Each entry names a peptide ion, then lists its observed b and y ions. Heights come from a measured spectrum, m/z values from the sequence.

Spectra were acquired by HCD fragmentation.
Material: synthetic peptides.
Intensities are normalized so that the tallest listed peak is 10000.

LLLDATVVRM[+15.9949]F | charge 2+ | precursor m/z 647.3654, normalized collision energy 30
227.18,10000 [b2] 313.12,400 [y2]
340.26,800 [b3] 455.29,1000 [b4]
469.22,2200 [y3] 526.32,200 [b5]
534.28,200 [y9²⁺] 568.29,3401 [y4]
667.36,2800 [y5] 768.41,4199 [y6]
839.44,3899 [y7] 954.47,6499 [y8]
981.61,400 [b9] 1067.56,6899 [y9]
1180.64,700 [y10]

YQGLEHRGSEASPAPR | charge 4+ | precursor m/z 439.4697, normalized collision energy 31
175.12,900 [y1] 220.63,3000 [y4²⁺]
272.17,3000 [y2] 292.13,1300 [b2]
343.21,1801 [y3] 349.15,500 [b3]
386.52,300 [b10³⁺] 410.20,300 [b11³⁺]
439.21,800 [b12³⁺] 440.26,10000 [y4]
514.75,300 [b9²⁺] 527.29,500 [y5]
579.27,2600 [b10²⁺] 582.80,200 [y11²⁺]
614.79,2100 [b11²⁺] 647.32,300 [y12²⁺]
658.30,900 [b12²⁺]

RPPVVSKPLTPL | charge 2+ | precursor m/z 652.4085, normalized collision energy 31
229.15,10000 [y2] 254.16,200 [b2]
330.20,1700 [y3] 431.27,400 [b8²⁺]
450.28,500 [b4] 487.81,300 [b9²⁺]
538.33,2300 [b10²⁺] 540.34,400 [y5]
549.35,1400 [b5] 574.36,200 [y11²⁺]
586.86,500 [b11²⁺] 636.38,900 [b6]
764.48,2700 [b7] 861.53,200 [b8]
974.61,1700 [b9] 1075.66,4700 [b10]
1147.71,200 [y11]

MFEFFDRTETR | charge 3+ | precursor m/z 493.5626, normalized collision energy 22
276.17,400 [y2] 279.12,1300 [b2]
331.68,200 [y5²⁺] 389.20,100 [y6²⁺]
408.16,300 [b3] 462.73,500 [y7²⁺]
536.26,2200 [y8²⁺] 600.79,10000 [y9²⁺]
674.32,8501 [y10²⁺]

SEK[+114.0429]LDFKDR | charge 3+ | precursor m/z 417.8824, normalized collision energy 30
175.12,2900 [y1] 209.62,400 [y3²⁺]
217.08,1801 [b2] 283.16,10000 [y4²⁺]
290.15,2800 [y2] 340.67,500 [y5²⁺]
397.21,1500 [y6²⁺] 418.24,4299 [y3]
459.22,800 [b3] 518.28,3201 [y7²⁺]
565.31,2900 [y4] 582.80,500 [y8²⁺]
680.34,4099 [y5] 687.33,400 [b5]
793.42,2600 [y6]

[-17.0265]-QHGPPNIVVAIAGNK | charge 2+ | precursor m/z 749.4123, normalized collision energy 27
147.11,2200 [y1] 249.10,4199 [b2]
261.16,1500 [y2] 306.12,3401 [b3]
318.18,2700 [y3] 389.21,4700 [y4]
403.17,2100 [b4] 502.30,1500 [y5]
573.34,2900 [y6] 596.86,10000 [y12²⁺]
614.27,4099 [b6] 625.37,1500 [y13²⁺]
672.40,3000 [y7] 727.35,3501 [b7]
771.47,3101 [y8] 826.42,2700 [b8]
925.49,2600 [b9] 996.53,2300 [b10]
998.60,900 [y10] 1095.65,3101 [y11]
1109.61,2200 [b11] 1180.65,1300 [b12]
1192.70,1899 [y12] 1249.73,3301 [y13]

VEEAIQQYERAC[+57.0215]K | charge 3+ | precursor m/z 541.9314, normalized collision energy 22
229.12,2000 [b2] 358.16,300 [b3]
429.20,200 [b4] 477.73,200 [y7²⁺]
541.76,1100 [y8²⁺] 598.30,1000 [y9²⁺]
633.82,2000 [y10²⁺] 698.34,10000 [y11²⁺]
762.86,3701 [y12²⁺]

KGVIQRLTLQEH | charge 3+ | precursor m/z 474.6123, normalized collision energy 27
156.08,6899 [y1] 186.12,200 [b2]
285.12,1000 [y2] 285.19,300 [b3]
341.72,200 [b6²⁺] 398.28,200 [b4]
413.18,300 [y3] 448.79,200 [b8²⁺]
505.33,500 [b9²⁺] 512.78,600 [y8²⁺]
526.26,400 [y4] 569.32,1899 [y9²⁺]
618.86,1400 [y10²⁺] 627.31,300 [y5]
633.88,2500 [b11²⁺] 647.37,10000 [y11²⁺]
740.39,100 [y6]

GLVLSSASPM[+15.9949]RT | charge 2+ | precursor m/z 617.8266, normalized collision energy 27
171.11,2300 [b2] 270.18,9800 [b3]
276.17,300 [y2] 383.18,1300 [y7²⁺]
383.27,1600 [b4] 426.70,300 [y8²⁺]
470.30,1200 [b5] 483.24,1100 [y9²⁺]
520.25,3601 [y4] 532.77,700 [y10²⁺]
557.33,400 [b6] 558.30,100 [b11²⁺]
607.29,6401 [y5] 628.37,400 [b7]
678.32,3000 [y6] 715.40,300 [b8]
765.36,4600 [y7] 852.39,10000 [y8]
965.47,4900 [y9] 1064.54,600 [y10]